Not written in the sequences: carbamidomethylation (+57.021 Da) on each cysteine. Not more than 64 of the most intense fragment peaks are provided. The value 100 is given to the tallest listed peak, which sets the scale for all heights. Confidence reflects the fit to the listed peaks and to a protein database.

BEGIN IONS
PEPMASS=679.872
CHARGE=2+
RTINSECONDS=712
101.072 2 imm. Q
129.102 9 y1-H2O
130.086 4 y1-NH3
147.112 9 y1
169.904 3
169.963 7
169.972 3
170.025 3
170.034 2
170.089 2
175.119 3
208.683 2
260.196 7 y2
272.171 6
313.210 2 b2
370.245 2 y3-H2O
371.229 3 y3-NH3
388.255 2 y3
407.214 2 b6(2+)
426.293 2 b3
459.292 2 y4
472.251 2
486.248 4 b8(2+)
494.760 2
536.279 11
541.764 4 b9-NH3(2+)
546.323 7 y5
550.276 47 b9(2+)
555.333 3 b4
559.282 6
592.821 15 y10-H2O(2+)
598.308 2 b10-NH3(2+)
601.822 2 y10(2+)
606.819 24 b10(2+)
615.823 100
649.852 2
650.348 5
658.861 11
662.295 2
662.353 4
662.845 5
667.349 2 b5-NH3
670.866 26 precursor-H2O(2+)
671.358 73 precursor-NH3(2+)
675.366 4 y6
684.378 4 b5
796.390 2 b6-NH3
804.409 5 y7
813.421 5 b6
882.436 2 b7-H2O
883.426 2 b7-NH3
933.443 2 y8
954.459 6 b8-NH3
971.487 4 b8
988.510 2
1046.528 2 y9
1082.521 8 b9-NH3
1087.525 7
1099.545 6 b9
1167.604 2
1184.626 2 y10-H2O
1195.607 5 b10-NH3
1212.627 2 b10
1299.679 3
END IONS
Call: RRLEEESAQLK
Conf.: 99%
Modified residues: none; Elemental formula: C56H99N19O20; Cleavages seen: 10 of 10; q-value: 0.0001; Protein match: Rab GTPase-activating protein 1 (RABGAP1, Q9Y3P9); Residues: 903-913; Taxon: Homo sapiens; Observed mass: 1357.729 Da; Order not fixed by the main ion series: none

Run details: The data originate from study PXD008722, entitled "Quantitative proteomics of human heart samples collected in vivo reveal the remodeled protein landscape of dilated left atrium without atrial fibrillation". The material is from Homo sapiens. Sample conditions: material: right atrium biopsy; clinical group: mitral valve regurgitation; fraction: 12. Protease for the digest: trypsin. Instrument: Q Exactive; fragmentation: HCD.